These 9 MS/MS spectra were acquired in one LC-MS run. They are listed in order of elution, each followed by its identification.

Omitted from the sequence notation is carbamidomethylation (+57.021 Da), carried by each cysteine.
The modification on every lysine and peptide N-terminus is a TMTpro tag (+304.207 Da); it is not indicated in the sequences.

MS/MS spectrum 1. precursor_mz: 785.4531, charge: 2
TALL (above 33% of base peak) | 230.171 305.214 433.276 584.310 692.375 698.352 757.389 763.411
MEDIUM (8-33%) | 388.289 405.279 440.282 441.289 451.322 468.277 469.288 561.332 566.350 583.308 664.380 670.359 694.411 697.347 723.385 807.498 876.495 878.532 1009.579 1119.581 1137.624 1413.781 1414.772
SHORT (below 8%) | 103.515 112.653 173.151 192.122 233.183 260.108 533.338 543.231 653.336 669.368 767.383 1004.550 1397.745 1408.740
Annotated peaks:
b4 763.411
b1 433.276
cleaved tag 305.214
b3 692.375
b2 561.332
y1 451.322
b5 876.495
y3 694.411
y5 878.532
y2 566.350
b7 1119.581
y4 807.498
a3 664.380
a1 405.279
y7 1137.624
y6 1009.579
a2 533.338
b6 1004.550
Call: QQMALQDK
Conf.: near certain
Mods: only the fixed ones
Calculated monoisotopic mass: 1568.8842 Da
Intensity explained: 42%

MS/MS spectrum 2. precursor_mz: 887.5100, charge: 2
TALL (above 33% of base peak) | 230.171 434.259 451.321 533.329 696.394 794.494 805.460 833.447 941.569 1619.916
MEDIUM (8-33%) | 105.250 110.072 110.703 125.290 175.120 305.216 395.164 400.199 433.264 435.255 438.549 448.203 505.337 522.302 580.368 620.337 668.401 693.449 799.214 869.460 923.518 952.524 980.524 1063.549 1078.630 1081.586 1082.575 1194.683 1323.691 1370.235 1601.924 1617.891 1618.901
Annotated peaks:
b1 434.259
b3 696.394
b4 833.447
b2 533.329
y1 451.321
a4 805.460
y4 794.494
y5 941.569
y3 693.449
imm. H 110.072
cleaved tag 305.216
b5 980.524
y2 580.368
b8 1323.691
y6 1078.630
a5 952.524
YHF internal 448.203
a3 668.401
a2 505.337
VYH internal 400.199
b6-H2O 1063.549
Call: EVYHFTLEK
Conf.: near certain
Mods: only the fixed ones
Calculated monoisotopic mass: 1772.9958 Da
Intensity explained: 69%

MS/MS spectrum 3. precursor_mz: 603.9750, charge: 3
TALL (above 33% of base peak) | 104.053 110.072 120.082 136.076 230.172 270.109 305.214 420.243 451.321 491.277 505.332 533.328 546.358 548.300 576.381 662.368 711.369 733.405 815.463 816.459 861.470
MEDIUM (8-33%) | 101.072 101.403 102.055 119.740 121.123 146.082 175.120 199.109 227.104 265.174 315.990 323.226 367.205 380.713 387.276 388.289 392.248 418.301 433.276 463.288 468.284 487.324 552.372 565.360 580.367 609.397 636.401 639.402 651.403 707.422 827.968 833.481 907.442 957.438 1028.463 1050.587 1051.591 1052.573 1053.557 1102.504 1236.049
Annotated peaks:
y1 451.321
imm. Y 136.076
b3 711.369
b2 548.300
imm. M 104.053
cleaved tag 305.214
b5 957.438
imm. E 102.055
y2 580.367
imm. Q 101.072
b1 433.276
b6 1028.463
y3 651.403
Call: QDYMDAMAEK
Conf.: near certain
Mods: only the fixed ones
Calculated monoisotopic mass: 1808.8934 Da
Intensity explained: 28%
Apparently also in the isolation window: DLEAQIEAANK (3+), giving b2 533.328, y3 636.401, b3 662.368, b4 733.405, b5 861.470

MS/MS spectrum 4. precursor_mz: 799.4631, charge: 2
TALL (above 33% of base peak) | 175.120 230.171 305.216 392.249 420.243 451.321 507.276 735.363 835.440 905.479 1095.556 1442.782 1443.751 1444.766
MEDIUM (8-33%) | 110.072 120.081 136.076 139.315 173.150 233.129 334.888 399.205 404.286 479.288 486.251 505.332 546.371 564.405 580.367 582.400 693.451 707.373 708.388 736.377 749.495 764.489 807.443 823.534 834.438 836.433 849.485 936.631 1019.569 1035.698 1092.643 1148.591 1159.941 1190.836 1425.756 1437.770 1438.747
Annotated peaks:
b1 420.243
cleaved tag 305.216
y1 451.321
a1 392.249
b2 507.276
b6 905.479
b5 834.438
y2 580.367
y4 764.489
y3 693.451
PMVA internal 399.205
Call: DSPMVALEK
Conf.: near certain
Mods: only the fixed ones
Calculated monoisotopic mass: 1596.9042 Da
Intensity explained: 30%

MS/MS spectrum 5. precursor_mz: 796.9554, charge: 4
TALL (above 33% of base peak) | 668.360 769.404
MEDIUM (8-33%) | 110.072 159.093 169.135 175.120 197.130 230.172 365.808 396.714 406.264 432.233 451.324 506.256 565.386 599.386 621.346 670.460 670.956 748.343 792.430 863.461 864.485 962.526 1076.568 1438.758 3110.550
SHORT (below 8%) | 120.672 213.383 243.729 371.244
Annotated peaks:
y1 451.324
y6++ 13C 670.956
b5 792.430
b6 863.461
y6++ 670.460
imm. W 159.093
y4++ 565.386
b1 406.264
b8 1076.568
b3 621.346
b7 962.526
Call: TSQGNAVNPVWEEEPIVFKK
Conf.: very likely
Mods: only the fixed ones
Calculated monoisotopic mass: 3183.7750 Da
Intensity explained: 33%

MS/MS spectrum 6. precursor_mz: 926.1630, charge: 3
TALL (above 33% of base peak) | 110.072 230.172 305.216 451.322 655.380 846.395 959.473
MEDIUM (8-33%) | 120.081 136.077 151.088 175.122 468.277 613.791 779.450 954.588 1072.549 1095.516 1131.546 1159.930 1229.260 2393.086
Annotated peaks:
imm. H 110.072
y1 451.322
b5 959.473
b4 846.395
cleaved tag 305.216
b6 1072.549
y11-H2O++ 779.450
imm. Y 136.077
y5 954.588
b1 468.277
Call: YCSMLIEEGGLQHLYNIK
Conf.: very likely
Mods: only the fixed ones
Calculated monoisotopic mass: 2775.4585 Da
Intensity explained: 60%

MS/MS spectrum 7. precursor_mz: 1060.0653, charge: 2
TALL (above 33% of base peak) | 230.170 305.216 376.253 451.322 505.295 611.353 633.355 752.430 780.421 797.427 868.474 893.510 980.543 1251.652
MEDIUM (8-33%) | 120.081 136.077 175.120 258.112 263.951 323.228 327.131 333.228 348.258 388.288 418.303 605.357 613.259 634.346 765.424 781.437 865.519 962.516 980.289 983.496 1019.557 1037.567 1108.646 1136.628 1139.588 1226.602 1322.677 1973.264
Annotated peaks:
b3 633.355
b4 780.421
y2 611.353
b1 376.253
b2 505.295
cleaved tag 305.216
b5 893.510
y3 797.427
y4 868.474
y1 451.322
a4 752.430
b9 1251.652
b6 980.543
y5 983.496
imm. F 120.081
b7 1037.567
b10 1322.677
a3 605.357
a5 865.519
a1 348.258
b6-H2O 962.516
b8 1136.628
y7 1139.588
b7-H2O 1019.557
y8 1226.602
Call: AEQFLSGVDAWCK
Conf.: near certain
Mods: only the fixed ones
Calculated monoisotopic mass: 2118.1065 Da
Intensity explained: 77%

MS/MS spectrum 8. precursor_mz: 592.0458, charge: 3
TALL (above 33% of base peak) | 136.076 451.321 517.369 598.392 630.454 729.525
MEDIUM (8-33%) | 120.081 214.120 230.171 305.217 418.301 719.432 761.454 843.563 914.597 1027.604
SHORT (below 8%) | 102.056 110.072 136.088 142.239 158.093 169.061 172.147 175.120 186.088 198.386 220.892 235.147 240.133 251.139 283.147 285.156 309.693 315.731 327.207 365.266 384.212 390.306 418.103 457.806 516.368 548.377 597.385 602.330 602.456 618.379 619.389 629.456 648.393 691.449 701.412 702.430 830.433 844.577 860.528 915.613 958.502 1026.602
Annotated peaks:
b3 630.454
b2 517.369
b4 729.525
y2 598.392
y1 451.321
imm. Y 136.076
imm. F 120.081
y3 761.454
b1 418.301
b5 843.563
VN internal 214.120
b6 914.597
cleaved tag 305.217
NA-CO internal 158.093
a1 390.306
NA internal 186.088
VNA internal 285.156
a3 602.456
y4 860.528
Call: LVLVNAVYFK
Conf.: near certain
Mods: only the fixed ones
Calculated monoisotopic mass: 1773.1050 Da
Intensity explained: 74%

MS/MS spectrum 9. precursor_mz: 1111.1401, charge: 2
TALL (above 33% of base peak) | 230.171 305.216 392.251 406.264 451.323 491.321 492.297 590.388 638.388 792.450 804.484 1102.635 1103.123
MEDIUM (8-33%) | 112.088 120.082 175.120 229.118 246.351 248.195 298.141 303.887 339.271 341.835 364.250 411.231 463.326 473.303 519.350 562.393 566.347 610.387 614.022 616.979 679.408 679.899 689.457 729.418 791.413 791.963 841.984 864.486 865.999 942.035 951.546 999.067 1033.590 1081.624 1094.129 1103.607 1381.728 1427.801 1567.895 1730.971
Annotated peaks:
y4 492.297
y14++ 792.450
b3 638.388
b1 392.251
cleaved tag 305.216
p-NH3++ 1102.635
b2 491.321
y7 791.413
y15++ 865.999
y1 175.120
a3 610.387
a2 463.326
y12++ 679.408
imm. F 120.082
y15 1730.971
b5 864.486
imm. R-NH3 112.088
b2-H2O 473.303
PEA internal 298.141
a1 364.250
DI internal 229.118
Call: SVFPEAIIIRPSDIFGR
Conf.: very likely
Mods: only the fixed ones
Calculated monoisotopic mass: 2220.2591 Da
Intensity explained: 47%

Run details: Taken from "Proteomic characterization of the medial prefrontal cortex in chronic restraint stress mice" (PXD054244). The sample under study is from Mus musculus. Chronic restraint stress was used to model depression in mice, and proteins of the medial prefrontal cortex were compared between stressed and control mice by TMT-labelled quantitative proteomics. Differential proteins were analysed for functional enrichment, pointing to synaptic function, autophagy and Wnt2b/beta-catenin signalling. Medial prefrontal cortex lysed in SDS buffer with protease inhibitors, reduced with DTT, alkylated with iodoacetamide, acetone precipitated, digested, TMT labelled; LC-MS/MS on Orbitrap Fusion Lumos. Sample conditions: material: medial prefrontal cortex. The enzyme used for digestion was trypsin. The peptides were measured on Orbitrap Fusion Lumos.